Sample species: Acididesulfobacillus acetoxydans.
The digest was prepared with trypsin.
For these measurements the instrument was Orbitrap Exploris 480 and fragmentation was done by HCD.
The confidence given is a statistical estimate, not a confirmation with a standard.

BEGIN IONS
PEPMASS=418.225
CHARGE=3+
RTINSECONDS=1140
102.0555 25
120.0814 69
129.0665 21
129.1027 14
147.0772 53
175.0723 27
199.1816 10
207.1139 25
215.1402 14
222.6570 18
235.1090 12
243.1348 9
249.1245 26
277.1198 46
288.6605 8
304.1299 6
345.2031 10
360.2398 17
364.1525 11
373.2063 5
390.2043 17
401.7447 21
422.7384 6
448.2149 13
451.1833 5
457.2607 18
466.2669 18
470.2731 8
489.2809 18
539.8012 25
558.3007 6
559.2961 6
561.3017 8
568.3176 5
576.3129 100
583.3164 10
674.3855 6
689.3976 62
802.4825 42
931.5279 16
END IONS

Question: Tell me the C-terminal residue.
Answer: Lysine (K).

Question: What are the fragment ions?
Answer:
| m/z | ion |
|---|---|
| 360.2398 | y_3 |
| 489.2809 | y_4 |
| 576.3129 | y_5 |
| 288.6605 | y_5²⁺ |
| 689.3976 | y_6 |
| 345.2031 | y_6²⁺ |
| 802.4825 | y_7 |
| 401.7447 | y_7²⁺ |
| 931.5279 | y_8 |
| 466.2669 | y_8²⁺ |
| 539.8012 | y_9²⁺ |
| 583.3164 | y_10²⁺ |
| 175.0723 | b_2 |
| 451.1833 | b_4 |
| 129.1027 | y_1-H2O |
| 558.3007 | y_5-H2O |
| 457.2607 | y_8-H2O²⁺ |
| 304.1299 | b_3-H2O |
| 147.0772 | a_2 |
| 207.1139 | internal-SF-CO |
| 215.1402 | internal-EL-CO |
| 235.1090 | internal-SF |
| 243.1348 | internal-EL |
| 249.1245 | internal-FE-CO |
| 277.1198 | internal-FE |
| 364.1525 | internal-SFE |
| 390.2043 | internal-FEL |
| 102.0555 | imm(E) |
| 120.0814 | imm(F) |

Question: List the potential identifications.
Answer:
* SSFELLSEGRK (prob. 99%)